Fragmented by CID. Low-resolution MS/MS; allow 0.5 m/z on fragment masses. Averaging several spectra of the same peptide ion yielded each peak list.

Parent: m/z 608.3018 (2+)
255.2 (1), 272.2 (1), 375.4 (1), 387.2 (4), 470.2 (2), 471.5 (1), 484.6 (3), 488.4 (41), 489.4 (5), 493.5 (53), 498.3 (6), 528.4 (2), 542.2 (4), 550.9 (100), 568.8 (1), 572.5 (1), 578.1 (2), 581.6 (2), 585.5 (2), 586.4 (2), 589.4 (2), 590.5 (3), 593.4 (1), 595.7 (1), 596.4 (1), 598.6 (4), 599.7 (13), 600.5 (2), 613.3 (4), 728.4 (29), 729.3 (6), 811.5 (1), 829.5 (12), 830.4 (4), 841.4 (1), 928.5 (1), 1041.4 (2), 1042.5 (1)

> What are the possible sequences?
DDRPEDLSLR [99%]

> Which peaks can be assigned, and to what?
{"b3": 387.2, "y4": 488.4, "y4 13C": 489.4, "y8(2+)": 493.5, "y9(2+)": 550.9, "y5-17": 586.4, "b5": 613.3, "b6": 728.4, "b6 13C": 729.3, "y7": 829.5, "y7 13C": 830.4, "b7": 841.4, "b8": 928.5, "b9": 1041.4, "b9 13C": 1042.5}

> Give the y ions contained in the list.
y4, y7, y8 and y9.

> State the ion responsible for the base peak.
The ion at m/z 550.9 is y9(2+), corresponding to the last 9 residues (DRPEDLSLR), charge 2+.

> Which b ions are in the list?
b3, b5, b6, b7, b8 and b9.

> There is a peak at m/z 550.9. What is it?
The ion observed at m/z 550.9 is y9(2+). It represents the last 9 residues (DRPEDLSLR), charge 2+.